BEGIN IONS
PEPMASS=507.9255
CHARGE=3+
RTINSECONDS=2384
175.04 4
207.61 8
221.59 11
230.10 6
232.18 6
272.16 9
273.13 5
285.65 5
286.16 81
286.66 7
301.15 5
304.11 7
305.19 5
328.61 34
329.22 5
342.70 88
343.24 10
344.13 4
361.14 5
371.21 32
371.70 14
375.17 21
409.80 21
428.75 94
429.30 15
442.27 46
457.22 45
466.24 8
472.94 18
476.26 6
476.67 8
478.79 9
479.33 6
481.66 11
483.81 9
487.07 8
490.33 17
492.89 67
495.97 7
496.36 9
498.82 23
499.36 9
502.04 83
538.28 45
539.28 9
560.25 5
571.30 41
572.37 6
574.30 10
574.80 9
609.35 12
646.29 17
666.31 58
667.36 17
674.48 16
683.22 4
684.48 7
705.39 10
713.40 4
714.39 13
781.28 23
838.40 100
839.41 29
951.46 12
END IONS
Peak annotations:
mz,ion
838.40,y8+
428.75,b5++
342.70,b3++
502.04,p-H2O+++
286.16,b2++ or y2-H2O+
492.89,b7++
666.31,y6+
442.27,b1+
538.28,y4+
457.22,b6++
571.30,b2+
371.21,b4++
839.41,y8+ 13C
781.28,y7+
375.17,y3+
667.36,y6+ 13C
674.48,b10++
951.46,y9+
609.35,y5+
221.59,b1++
574.30,b8++
483.81,b7-H2O++
539.28,y4+ 13C
476.67,y9++
304.11,y2+
684.48,b3+
572.37,b2+ 13C
175.04,y1+
713.40,a4+
Matches:
* [+304.2071]-HELGDGAYAER - very high, 99%
Monoisotopic mass: 1520.7544 Da | Precursor mass error: +0.2 ppm | Backbone bonds with an ion: 10 of 10 | Protein match: Galactokinase (galK, A0A291QA35) | Residues: 218-228 | Species: Streptomyces formicae | Stretches of unproven order: none

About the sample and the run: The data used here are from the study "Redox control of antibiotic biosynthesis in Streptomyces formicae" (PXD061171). This sample is of Streptomyces formicae origin. Sample details: material: whole-cell biomass; medium: SFM agar; time: 5 days growth. Digest: trypsin. Which instrument and fragmentation? Orbitrap Eclipse and CID. Fragment tolerance: 0.5 m/z.